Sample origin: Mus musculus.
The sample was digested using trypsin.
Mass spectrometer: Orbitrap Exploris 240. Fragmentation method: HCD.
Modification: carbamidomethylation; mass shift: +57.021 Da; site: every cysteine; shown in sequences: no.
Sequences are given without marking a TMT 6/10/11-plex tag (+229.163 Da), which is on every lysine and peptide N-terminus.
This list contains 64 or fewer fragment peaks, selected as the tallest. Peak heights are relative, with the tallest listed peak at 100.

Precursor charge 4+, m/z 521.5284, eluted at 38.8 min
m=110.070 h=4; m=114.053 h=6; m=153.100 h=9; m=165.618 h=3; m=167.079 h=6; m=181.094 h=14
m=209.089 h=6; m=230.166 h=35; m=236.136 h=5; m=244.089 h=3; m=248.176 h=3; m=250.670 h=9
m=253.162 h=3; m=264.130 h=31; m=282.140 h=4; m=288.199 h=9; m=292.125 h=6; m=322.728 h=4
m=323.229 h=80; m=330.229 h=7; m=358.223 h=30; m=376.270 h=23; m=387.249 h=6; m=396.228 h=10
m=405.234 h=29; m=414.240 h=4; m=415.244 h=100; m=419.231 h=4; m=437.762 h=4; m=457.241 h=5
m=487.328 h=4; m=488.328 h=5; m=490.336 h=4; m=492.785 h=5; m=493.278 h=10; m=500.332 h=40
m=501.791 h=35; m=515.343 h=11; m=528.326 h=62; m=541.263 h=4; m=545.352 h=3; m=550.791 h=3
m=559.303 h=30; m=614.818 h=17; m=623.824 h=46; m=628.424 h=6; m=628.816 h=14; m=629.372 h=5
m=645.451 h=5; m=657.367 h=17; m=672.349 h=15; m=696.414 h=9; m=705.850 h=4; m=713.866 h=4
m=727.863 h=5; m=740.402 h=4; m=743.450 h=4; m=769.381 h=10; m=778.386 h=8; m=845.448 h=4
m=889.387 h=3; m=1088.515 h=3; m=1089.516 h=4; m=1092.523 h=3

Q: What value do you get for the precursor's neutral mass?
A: 2082.084 Da [(m/z − 1.00728) × 4].

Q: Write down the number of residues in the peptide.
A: The peptide has 14 residues.

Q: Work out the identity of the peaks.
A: y1 = 376.270; y3 = 645.451; y3^2 = 323.229; y5^2 = 437.762; y6^2 = 501.791; y7^2 = 559.303; y8^2 = 623.824; y9^2 = 672.349; y10^2 = 713.866; y11^2 = 778.386; b1 = 358.223; b2 = 415.244; b3 = 528.326; b4 = 657.367; b5 = 740.402; y2-NH3 = 515.343; y3-NH3 = 628.424; y4-NH3 = 743.450; y6-H2O^2 = 492.785; y6-NH3^2 = 493.278; y7-NH3^2 = 550.791; y8-H2O^2 = 614.818; y11-H2O^2 = 769.381; a1 = 330.229; a2 = 387.249; a3 = 500.332; a4 = 629.372; internal T[Dehydrated]P-CO = 153.100; internal T[Dehydrated]P = 181.094; internal DQ = 244.089; cleaved tag = 230.166

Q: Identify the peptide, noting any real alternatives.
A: QGIET[Dehydrated]PEDQNDLRK
Confidence: probable, 90%

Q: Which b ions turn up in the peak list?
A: b1, b2, b3, b4 and b5.

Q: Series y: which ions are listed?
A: y1, y3, y5, y6, y7, y8, y9, y10 and y11.

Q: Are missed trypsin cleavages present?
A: Yes; the enzyme missed 1, after R13.